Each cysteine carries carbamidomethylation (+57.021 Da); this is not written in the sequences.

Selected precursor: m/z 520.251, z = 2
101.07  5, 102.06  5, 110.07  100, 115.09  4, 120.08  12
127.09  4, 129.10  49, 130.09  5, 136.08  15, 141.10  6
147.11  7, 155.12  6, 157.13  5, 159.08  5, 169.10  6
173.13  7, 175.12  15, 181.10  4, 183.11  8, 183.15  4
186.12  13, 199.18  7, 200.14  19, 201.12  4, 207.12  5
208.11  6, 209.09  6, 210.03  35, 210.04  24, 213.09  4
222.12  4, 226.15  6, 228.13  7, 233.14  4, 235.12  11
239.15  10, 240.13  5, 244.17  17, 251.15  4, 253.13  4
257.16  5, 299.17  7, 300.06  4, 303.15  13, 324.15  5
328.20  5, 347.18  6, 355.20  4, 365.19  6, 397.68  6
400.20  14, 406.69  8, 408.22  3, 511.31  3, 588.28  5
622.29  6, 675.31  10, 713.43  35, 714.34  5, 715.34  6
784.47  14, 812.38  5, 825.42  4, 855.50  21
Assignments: 110.07 [imm(H)], 120.08 [imm(F)], 200.14 [a2], 228.13 [b2], 303.15 [y2], 347.18 [b3-H2O], 365.19 [b3], 397.68 [y7-H2O 2+], 400.20 [y3], 406.69 [y7 2+], 588.28 [y5], 622.29 [b6-H2O], 675.31 [y6]
Putative IDs:
* NLHSTSPHF - 0.75
Neutral mass: 1038.487 Da

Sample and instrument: In terms of species, the sample is from Macrostomum lignano. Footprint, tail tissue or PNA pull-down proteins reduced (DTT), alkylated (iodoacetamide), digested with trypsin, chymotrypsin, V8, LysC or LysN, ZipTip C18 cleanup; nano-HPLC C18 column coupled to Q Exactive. The sample: strain: DV1. Protease for the digest: trypsin. Instrument: Q Exactive; fragmentation: HCD.